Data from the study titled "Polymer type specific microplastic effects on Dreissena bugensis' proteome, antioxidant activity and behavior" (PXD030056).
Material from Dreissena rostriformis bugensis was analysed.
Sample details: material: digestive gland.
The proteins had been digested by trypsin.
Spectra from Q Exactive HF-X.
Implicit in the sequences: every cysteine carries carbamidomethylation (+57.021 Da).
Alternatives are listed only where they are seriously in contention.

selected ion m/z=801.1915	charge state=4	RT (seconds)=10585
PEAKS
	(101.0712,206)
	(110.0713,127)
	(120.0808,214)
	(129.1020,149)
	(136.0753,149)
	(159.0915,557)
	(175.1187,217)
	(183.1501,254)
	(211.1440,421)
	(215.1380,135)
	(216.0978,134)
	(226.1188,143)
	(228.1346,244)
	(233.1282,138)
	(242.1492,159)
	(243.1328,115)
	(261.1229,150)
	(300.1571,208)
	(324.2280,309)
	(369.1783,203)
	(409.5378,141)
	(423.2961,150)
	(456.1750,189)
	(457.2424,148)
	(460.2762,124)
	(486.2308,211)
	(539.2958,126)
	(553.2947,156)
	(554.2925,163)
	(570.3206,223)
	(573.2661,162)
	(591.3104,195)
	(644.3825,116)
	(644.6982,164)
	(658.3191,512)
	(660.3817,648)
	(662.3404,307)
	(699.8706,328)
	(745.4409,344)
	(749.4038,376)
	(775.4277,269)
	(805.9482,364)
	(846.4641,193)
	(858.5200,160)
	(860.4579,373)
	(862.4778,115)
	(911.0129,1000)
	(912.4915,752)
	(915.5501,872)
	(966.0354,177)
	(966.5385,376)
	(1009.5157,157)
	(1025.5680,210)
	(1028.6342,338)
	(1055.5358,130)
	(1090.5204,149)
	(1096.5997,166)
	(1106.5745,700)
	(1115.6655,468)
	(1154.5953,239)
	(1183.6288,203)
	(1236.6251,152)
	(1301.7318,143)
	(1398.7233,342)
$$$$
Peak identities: 175.1187 y1 +R, 591.3104 y5, 662.3404 y6 +A, 775.4277 y7 +L, 912.4915 y8 +H, 1025.5680 y9 +I, 1096.5997 y10 +A, 1183.6288 y11 +S, 1398.7233 y13 +SQ, 699.8706 y13²⁺, 749.4038 y14²⁺ +V, 805.9482 y15²⁺ +L, 862.4778 y16²⁺ +L, 911.0129 y17²⁺ +P, 242.1492 b3 +GAI, 457.2424 b5 +TN, 570.3206 b6 +I, 1055.5358 b10, 1154.5953 b11 +V, 966.0354 y18-H2O²⁺, 966.5385 y18-NH3²⁺, 553.2947 b6-NH3, 1236.6251 b12-NH3, 101.0712 a2, 183.1501 internal PL-CO, 211.1440 internal PL, 215.1380 internal IT, 216.0978 internal TN, 226.1188 internal QP, 228.1346 internal NI, 243.1328 internal LE, 324.2280 internal PLL, 423.2961 internal PLLV, 110.0713 immonium H
Call: GAITNILEENVVQPLLVSQSAIHLASETVR
Chance of being right: 0.99
Runners-up: none found
Modifications: none; Calculated monoisotopic mass: 3200.7405 Da; Error: -1.1 ppm; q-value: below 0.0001